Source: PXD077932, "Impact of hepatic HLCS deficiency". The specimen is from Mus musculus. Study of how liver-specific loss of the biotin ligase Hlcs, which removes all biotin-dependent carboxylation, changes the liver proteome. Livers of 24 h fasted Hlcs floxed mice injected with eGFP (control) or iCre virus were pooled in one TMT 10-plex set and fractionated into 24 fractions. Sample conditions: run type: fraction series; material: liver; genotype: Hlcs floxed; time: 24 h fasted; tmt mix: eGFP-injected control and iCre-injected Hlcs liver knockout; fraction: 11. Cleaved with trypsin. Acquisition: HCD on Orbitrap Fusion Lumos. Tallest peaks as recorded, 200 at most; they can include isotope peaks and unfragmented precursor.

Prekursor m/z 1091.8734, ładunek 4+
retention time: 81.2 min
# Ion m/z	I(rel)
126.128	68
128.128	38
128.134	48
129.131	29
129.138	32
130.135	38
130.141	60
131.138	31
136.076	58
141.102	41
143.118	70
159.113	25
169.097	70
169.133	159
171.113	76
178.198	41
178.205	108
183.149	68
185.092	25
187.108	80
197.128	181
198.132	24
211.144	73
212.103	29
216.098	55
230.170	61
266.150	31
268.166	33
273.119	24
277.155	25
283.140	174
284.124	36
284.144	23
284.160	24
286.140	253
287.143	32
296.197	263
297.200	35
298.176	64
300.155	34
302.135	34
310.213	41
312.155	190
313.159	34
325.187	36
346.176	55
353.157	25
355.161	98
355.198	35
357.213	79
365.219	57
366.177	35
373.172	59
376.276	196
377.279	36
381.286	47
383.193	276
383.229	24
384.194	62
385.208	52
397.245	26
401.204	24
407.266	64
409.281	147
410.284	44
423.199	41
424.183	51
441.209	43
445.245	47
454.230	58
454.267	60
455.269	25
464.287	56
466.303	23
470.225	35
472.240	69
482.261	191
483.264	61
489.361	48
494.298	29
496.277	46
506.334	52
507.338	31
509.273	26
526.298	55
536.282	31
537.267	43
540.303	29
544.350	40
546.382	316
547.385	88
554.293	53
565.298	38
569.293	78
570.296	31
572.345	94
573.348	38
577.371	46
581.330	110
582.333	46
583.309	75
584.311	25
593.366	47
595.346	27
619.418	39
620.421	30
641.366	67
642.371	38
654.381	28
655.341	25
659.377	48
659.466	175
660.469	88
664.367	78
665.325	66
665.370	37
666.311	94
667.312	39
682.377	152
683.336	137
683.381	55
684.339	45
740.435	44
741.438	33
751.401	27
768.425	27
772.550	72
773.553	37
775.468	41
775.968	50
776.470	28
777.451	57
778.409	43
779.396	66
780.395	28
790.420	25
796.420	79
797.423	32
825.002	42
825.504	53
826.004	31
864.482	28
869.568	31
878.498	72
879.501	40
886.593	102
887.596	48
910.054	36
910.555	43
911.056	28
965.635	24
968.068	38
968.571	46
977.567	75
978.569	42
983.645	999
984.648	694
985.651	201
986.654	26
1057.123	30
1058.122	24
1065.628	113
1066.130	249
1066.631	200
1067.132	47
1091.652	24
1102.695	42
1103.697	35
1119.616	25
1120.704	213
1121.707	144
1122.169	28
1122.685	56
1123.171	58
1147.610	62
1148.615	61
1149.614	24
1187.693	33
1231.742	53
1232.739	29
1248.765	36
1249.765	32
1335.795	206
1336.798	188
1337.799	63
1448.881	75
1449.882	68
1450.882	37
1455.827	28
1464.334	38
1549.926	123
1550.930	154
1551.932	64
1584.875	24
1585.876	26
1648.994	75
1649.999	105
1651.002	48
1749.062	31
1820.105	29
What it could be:
1) VADVSPIPVVLYSVPANTGLELPVDAVVTLSQHPNIIGLK[+229.1629], confident
PTMs: a TMT 6/10/11-plex tag on K40; Calculated mass: 4363.4610 Da; Mass error: +0.8 ppm; Matched intensity: 78%; Neutral mass: 4363.464 Da
Identified fragments:
- reporter ion, 126.128
- reporter ion, 128.128
- reporter ion, 128.134
- reporter ion, 129.131
- reporter ion, 129.138
- reporter ion, 130.135
- reporter ion, 130.141
- reporter ion, 131.138
- Y immonium, 136.076
- internal-PA-CO, 141.102
- a2, 143.118
- internal-VS-CO, 159.113
- internal-PA, 169.097
- internal-PV-CO, 169.133
- b2, 171.113
- internal-PI-CO, 183.149
- internal-SP, 185.092
- internal-VS, 187.108
- internal-PV, 197.128
- internal-PV iso1, 198.132
- internal-PI, 211.144
- internal-PN, 212.103
- internal-NT, 216.098
- intact tag, 230.170
- internal-VSP-H2O, 266.150
- internal-VPA, 268.166
- internal-NTG, 273.119
- internal-LY, 277.155
- internal-PAN, 283.140
- internal-DVS-H2O, 284.124
- internal-PAN iso1, 284.144
- internal-VSP, 284.160
- b3, 286.140
- b3 iso1, 287.143
- internal-PVV, 296.197
- internal-PVV iso1, 297.200
- internal-SPI, 298.176
- internal-GLE, 300.155
- internal-DVS, 302.135
- internal-IPV, 310.213
- internal-PVD, 312.155
- internal-PVD iso1, 313.159
- internal-PNI, 325.187
- internal-SQH, 353.157
- internal-SVPA, 355.198
- a4, 357.213
- internal-ADVS, 373.172
- y1, 376.276
- y1 iso1, 377.279
- internal-PVDA, 383.193
- internal-PVDA iso1, 384.194
- b4, 385.208
- internal-VSPI, 397.245
- internal-TGLE, 401.204
- internal-PIPV, 407.266
- internal-IPVV, 409.281
- internal-IPVV iso1, 410.284
- internal-PANTG, 441.209
- b5-H2O, 454.230
- b5, 472.240
- internal-PVDAV, 482.261
- internal-PVDAV iso1, 483.264
- y2, 489.361
- internal-PIPVV, 506.334
- internal-PIPVV iso1, 507.338
- y3, 546.382
- y3 iso1, 547.385
- internal-PANTGL, 554.293
- b6, 569.293
- b6 iso1, 570.296
- internal-PVVLY, 572.345
- internal-PVVLY iso1, 573.348
- internal-PVDAVV, 581.330
- internal-PVDAVV iso1, 582.333
- internal-PIPVVL, 619.418
- internal-PIPVVL iso1, 620.421
- a7, 654.381
- internal-PVVLYS, 659.377
- y4, 659.466
- y4 iso1, 660.469
- b7-H2O, 664.367
- b7-H2O iso1, 665.370
- b7, 682.377
- b7 iso1, 683.381
- y5, 772.550
- y5 iso1, 773.553
- y12++, 775.468
- y12++ iso1, 775.968
- y12++ iso2, 776.470
- y13++, 825.002
- y13++ iso1, 825.504
- y13++ iso2, 826.004
- y6-NH3, 869.568
- b9, 878.498
- b9 iso1, 879.501
- y6, 886.593
- y6 iso1, 887.596
- y15++, 910.054
- y15++ iso1, 910.555
- y15++ iso2, 911.056
- b10, 977.567
- b10 iso1, 978.569
- y7, 983.645
- y7 iso1, 984.648
- y7 iso2, 985.651
- y7 iso3, 986.654
- y18-NH3++, 1057.123
- y18++, 1065.628
- y18++ iso1, 1066.130
- y18++ iso2, 1066.631
- y18++ iso3, 1067.132
- y8, 1120.704
- y8 iso1, 1121.707
- y19++, 1122.169
- y9-NH3, 1231.742
- y9-NH3 iso1, 1232.739
- y9, 1248.765
- y9 iso1, 1249.765
- y10, 1335.795
- y10 iso1, 1336.798
- y10 iso2, 1337.799
- y11, 1448.881
- y11 iso1, 1449.882
- y11 iso2, 1450.882
- y12, 1549.926
- y12 iso1, 1550.930
- y12 iso2, 1551.932
- y13, 1648.994
- y13 iso1, 1649.999
- y13 iso2, 1651.002